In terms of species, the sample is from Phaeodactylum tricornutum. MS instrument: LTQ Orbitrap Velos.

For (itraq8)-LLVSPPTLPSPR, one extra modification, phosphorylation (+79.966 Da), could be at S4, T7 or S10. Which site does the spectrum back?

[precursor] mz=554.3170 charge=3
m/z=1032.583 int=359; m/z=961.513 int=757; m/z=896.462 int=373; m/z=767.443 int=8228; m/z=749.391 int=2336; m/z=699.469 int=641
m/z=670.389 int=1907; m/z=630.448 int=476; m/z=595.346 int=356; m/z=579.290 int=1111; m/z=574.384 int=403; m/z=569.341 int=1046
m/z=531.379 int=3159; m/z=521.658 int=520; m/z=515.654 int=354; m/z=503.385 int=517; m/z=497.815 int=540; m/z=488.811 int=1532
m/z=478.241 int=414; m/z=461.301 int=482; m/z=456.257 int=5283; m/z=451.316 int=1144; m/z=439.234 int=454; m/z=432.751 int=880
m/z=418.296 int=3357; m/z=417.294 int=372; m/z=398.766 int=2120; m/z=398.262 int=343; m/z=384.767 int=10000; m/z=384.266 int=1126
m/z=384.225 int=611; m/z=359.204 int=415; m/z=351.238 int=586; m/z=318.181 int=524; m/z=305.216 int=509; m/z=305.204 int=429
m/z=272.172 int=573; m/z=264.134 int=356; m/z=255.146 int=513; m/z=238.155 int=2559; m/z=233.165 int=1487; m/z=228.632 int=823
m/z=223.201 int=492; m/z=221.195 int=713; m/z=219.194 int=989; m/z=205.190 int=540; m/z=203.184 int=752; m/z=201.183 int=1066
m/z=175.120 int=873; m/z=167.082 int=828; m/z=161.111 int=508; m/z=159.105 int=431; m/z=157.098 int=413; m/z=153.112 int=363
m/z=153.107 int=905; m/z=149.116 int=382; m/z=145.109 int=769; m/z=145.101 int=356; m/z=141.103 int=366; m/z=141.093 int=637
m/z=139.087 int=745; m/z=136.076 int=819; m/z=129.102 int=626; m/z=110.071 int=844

The fragment evidence, y8 2+ at 432.751, y6 at 670.389 and y7 at 767.443, agrees with S4 but not with T7. It is S4, and not S10, that fits y4 at 456.257, y6 at 670.389 and y7 at 767.443. The modified site is S4, giving (itraq8)-LLVS(ph)PPTLPSPR.

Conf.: 0.99
Peak annotations: 767.443 = y7 | 456.257 = y4 | 418.296 = b1 | 531.379 = b2 | 670.389 = y6 | 569.341 = y5 | 432.751 = y8 2+ | 175.120 = y1 | 228.632 = y4 2+ | 699.469 = b4-H3PO4 | 384.225 = y7 2+ | 272.172 = y2 | 521.658 = p-H3PO4 3+ | 503.385 = a2 | 255.146 = y2-NH3 | 305.216 = cleaved tag | 630.448 = b3 | 439.234 = y4-NH3 | 359.204 = y3 | 1032.583 = y10-H3PO4